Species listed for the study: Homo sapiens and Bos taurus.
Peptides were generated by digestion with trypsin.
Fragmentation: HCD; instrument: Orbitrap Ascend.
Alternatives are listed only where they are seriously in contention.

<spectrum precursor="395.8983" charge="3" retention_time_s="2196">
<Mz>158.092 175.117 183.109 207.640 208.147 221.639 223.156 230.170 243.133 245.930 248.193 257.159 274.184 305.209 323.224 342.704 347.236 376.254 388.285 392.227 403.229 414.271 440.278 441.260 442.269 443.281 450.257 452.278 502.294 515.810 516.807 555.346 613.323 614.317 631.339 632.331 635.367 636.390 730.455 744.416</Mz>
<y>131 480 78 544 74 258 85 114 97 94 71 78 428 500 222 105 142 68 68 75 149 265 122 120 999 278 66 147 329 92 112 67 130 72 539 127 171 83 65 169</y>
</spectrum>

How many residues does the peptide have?
It contains 7 residues.

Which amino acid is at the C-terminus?
Arginine, R.

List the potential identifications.
[+304.2071]-HIEVEVR
Posterior probability: 0.99

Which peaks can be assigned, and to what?
mz,ion
158.092,y1-NH3
175.117,y1
221.639,b1++
243.133,y4-NH3++
257.159,y2-NH3
274.184,y2
305.209,whole tag
342.704,b3++
392.227,b4++
403.229,y3
414.271,a1
442.269,b1
502.294,y4
555.346,b2
613.323,y5-H2O
614.317,y5-NH3
631.339,y5
744.416,y6